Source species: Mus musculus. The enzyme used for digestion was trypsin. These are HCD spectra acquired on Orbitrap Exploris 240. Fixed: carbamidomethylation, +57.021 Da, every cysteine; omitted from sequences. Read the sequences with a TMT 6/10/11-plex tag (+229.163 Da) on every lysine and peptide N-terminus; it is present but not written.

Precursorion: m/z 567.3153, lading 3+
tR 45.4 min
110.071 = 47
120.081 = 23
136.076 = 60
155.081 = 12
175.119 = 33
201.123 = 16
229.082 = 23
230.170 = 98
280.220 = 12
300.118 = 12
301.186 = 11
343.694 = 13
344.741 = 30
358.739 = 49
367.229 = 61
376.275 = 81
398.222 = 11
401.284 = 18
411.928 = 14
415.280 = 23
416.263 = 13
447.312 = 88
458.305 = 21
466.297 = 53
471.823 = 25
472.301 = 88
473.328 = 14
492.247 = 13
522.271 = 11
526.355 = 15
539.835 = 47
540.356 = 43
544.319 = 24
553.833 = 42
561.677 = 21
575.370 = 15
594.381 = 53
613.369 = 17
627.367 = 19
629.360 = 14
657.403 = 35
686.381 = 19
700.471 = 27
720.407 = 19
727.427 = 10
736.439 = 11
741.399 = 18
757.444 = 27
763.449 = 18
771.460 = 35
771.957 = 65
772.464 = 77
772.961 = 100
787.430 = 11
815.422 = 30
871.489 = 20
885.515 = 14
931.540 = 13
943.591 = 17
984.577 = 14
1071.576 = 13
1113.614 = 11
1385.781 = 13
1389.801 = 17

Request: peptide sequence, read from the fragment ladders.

Neutral precursor mass: 1698.924 Da, from m/z 567.3153 at charge 3+.

The y series is read from the C-terminus and starts from water plus a proton (19.018):
y1 175.119: +156.101 = R
y3 416.263: +241.144 = a gap that fits L/I + Q (order open)
y4 544.319: +128.056 = Q
y5 657.403: +113.084 = L/I
y7 885.515: +228.112 = a gap that fits D + L/I, or E + V, or M + P (order open)
y? 1071.576: +186.061 = a gap that fits W, or A + D, or E + G (order open)
From: last y ion; to: whole peptide (MH+); difference: 628.36 = an unresolved gap

b series from the N-terminal end, starting value H+ (1.007):
b1 367.229: +366.222 = H with the terminal +229.16
b2 466.297: +99.068 = V
b3 629.360: +163.063 = Y
b4 686.381: +57.021 = G
b5 815.422: +129.041 = E

These steps get as far as HVYGE[gap 228.112]LQ[gap 241.144]R, leaving the gaps open. Leu and Ile weigh the same, so both are written L.

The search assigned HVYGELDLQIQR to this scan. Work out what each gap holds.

LD weighs 228.111, for the gap of 228.112.
IQ weighs 241.143, for the gap of 241.144.
Whole peptide: calculated 1698.926 Da, measured 1698.924.

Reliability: 99%
Peak labels:
ion	m/z
Imm-H	110.071
Imm-Y	136.076
y1	175.119
cleaved tag	230.170
b4++	343.694
b1	367.229
y3	416.263
b2	466.297
b7++	522.271
y4	544.319
b3	629.360
y5	657.403
b4	686.381
a5	787.430
b5	815.422
y7	885.515
y9	1071.576
Looks chimeric with: KELNYFAK [z=3] - y1 376.275, y2 447.312, y3 594.381, y4 757.444, y5 871.489, b4 943.591, y6 984.577, y7 1113.614